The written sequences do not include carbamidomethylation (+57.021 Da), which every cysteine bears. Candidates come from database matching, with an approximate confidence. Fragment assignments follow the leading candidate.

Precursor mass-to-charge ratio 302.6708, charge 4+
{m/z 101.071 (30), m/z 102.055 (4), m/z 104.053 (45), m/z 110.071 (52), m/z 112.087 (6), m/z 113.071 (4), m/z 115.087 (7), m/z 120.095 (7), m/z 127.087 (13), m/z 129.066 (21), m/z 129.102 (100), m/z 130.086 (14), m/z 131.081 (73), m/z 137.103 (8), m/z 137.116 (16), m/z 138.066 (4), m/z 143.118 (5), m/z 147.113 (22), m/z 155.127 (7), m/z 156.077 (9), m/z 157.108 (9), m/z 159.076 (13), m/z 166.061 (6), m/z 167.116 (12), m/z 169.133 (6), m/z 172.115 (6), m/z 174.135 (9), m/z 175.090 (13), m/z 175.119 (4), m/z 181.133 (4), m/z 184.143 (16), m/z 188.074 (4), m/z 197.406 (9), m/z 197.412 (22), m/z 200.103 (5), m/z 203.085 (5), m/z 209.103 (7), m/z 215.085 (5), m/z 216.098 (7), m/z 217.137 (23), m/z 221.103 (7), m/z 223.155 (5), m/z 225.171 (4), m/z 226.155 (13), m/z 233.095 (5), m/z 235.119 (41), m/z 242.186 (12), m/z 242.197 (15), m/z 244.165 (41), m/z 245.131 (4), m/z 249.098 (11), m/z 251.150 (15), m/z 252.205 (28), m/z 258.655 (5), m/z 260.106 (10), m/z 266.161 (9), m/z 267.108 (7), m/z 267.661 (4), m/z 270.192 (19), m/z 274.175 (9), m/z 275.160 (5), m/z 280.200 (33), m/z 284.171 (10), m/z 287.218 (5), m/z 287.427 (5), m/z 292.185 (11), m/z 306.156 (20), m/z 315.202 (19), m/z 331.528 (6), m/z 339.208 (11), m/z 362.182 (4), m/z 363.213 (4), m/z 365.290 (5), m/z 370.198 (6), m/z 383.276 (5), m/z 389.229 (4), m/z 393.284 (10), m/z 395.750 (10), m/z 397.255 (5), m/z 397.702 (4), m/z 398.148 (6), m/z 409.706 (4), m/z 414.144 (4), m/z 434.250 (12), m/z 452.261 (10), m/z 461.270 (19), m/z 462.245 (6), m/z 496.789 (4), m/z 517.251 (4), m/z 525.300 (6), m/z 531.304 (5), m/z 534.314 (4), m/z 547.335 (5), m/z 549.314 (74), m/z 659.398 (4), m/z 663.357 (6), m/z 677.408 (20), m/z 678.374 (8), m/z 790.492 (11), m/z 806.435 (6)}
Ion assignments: 104.053 [imm. M], 110.071 [imm. H], 129.102 [y1-H2O], 130.086 [y1-NH3], 131.081 [a2], 147.113 [y1], 159.076 [b2], 200.103 [internal AGA], 216.098 [b3], 226.155 [y2-H2O], 244.165 [y2], 260.106 [internal GAM], 275.160 [y5²⁺], 306.156 [internal PHA], 315.202 [y3], 331.528 [y9³⁺], 339.208 [y6²⁺], 363.213 [internal KPH], 395.750 [y7²⁺], 434.250 [y4-H2O], 452.261 [y4], 461.270 [y8²⁺], 496.789 [y9²⁺], 525.300 [y10²⁺], 549.314 [y5], 677.408 [y6], 790.492 [y7]
Candidate: SAGAMLKPHAPK, probability 99%
PTMs: none
Elemental formula: C53H90N16O14S
Theoretical neutral mass: 1206.6543 Da
Precursor error: -0.2 ppm
Explained intensity: 48%
Organism: Homo sapiens

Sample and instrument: Sample from Homo sapiens. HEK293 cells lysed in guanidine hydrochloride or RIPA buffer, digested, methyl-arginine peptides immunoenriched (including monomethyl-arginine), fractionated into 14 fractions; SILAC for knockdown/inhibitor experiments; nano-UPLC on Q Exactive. The proteins had been digested by trypsin. Spectra were acquired by HCD fragmentation.